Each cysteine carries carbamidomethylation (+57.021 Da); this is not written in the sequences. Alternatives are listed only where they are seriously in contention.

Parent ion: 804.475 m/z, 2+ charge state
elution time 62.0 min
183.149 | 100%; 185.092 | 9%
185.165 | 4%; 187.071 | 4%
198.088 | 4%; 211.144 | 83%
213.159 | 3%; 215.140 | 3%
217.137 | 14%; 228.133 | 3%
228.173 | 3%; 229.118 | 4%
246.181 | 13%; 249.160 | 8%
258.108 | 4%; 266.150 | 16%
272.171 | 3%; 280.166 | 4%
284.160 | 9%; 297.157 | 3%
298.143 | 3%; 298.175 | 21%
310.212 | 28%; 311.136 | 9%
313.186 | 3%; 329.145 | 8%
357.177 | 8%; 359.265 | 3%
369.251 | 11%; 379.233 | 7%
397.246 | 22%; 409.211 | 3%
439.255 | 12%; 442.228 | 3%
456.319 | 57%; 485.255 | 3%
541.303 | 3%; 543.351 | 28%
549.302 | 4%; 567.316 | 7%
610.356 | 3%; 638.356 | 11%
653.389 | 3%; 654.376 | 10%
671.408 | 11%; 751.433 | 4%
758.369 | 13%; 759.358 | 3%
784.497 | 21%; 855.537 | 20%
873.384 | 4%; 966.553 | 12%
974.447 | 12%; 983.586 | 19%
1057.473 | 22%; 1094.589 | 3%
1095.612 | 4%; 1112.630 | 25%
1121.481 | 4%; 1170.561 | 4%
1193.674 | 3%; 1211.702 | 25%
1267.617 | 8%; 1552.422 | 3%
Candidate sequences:
1) VSPIVEQALQSPLVK, 99%
Mods: none; Elemental formula: C73H126N18O22; Monoisotopic mass: 1606.9294 Da; Bonds covered: 11 of 14; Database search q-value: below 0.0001
Identified fragments:
- 228.173: y(2)-H2O+
- 246.181: y(2)+
- 266.150: b(3)-H2O+
- 280.166: internal-SPI-H2O
- 284.160: b(3)+
- 298.175: internal-SPI
- 310.212: internal-PIV
- 311.136: internal-EQA-H2O
- 313.186: internal-QAL
- 329.145: internal-EQA
- 357.177: internal-VEQ
- 359.265: y(3)+
- 369.251: a(4)+
- 379.233: b(4)-H2O+
- 397.246: b(4)+
- 439.255: internal-PIVE
- 442.228: internal-EQAL
- 456.319: y(4)+
- 543.351: y(5)+
- 567.316: internal-PIVEQ
- 654.376: y(6)-NH3+
- 671.408: y(6)+
- 784.497: y(7)+
- 855.537: y(8)+
- 966.553: y(9)-NH3+
- 983.586: y(9)+
- 1095.612: y(10)-NH3+
- 1112.630: y(10)+
- 1211.702: y(11)+

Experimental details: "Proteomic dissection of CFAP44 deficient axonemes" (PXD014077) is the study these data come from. Origin (species): Leishmania mexicana MHOM/GT/2001/U1103. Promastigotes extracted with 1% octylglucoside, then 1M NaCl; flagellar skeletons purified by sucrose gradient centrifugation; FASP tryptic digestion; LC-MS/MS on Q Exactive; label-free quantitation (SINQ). The sample: strain: MHOM/GT/2001/U1103 Cas9 T7; material: flagellar skeletons (axonemes) of promastigotes; genotype: parental (Cas9 T7); extract: detergent- and salt-insoluble flagellar skeleton fraction. The peptides come from proteins digested with trypsin. Instrument: Q Exactive; fragmentation: HCD.